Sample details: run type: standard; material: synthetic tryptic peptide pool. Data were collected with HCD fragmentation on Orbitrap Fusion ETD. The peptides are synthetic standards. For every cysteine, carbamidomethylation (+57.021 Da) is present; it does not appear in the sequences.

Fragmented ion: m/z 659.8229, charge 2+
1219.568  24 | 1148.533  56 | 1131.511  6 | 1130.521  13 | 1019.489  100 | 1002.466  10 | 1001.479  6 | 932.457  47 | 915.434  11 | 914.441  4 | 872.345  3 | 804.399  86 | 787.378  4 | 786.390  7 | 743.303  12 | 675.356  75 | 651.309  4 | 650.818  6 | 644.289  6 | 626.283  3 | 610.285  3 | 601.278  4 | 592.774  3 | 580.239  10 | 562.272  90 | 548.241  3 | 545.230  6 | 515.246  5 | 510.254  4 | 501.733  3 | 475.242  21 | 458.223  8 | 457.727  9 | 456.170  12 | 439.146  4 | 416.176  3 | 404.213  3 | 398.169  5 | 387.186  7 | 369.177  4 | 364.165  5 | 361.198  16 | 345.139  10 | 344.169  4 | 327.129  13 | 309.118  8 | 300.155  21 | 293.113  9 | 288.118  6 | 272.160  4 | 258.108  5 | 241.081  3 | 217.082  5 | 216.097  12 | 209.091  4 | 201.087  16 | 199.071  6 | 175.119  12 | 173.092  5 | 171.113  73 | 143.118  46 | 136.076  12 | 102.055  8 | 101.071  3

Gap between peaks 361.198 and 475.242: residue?
The residue mass of asparagine (N) is 114.043, which matches the gap of 114.044.

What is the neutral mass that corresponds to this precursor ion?
A neutral mass of 1317.631 Da follows from (m/z − 1.00728) × 2.

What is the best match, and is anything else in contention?
1) VAESQELSNWR (99%)

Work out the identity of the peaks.
immonium Q 101.071 | immonium E 102.055 | a(2) 143.118 | b(2) 171.113 | int AE-CO 173.092 | y(1) 175.119 | int ES-H2O 199.071 | int AE 201.087 | int SQ 216.097 | int ES 217.082 | int QE 258.108 | a(3) 272.160 | int AES 288.118 | b(3) 300.155 | int ESQ-H2O 327.129 | y(2)-NH3 344.169 | int ESQ 345.139 | y(2) 361.198 | b(4)-H2O 369.177 | b(4) 387.186 | int AESQ 416.176 | y(7)-H2O++ 457.727 | int SQEL 458.223 | y(3) 475.242 | y(8)-NH3++ 501.733 | b(5) 515.246 | y(4) 562.272 | y(10)-H2O++ 601.278 | y(10)++ 610.285 | b(6)-H2O 626.283 | b(6) 644.289 | precursor-H2O++ 650.818 | precursor-NH3++ 651.309 | y(5) 675.356 | y(6)-H2O 786.390 | y(6)-NH3 787.378 | y(6) 804.399 | y(7)-H2O 914.441 | y(7)-NH3 915.434 | y(7) 932.457 | y(8)-H2O 1001.479 | y(8)-NH3 1002.466 | y(8) 1019.489 | y(9)-H2O 1130.521 | y(9)-NH3 1131.511 | y(9) 1148.533 | y(10) 1219.568

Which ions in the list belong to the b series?
b2, b3, b4, b5 and b6.

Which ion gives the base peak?
m/z 1019.489 is labelled y(8), which refers to the last 8 residues (SQELSNWR), charge 1+.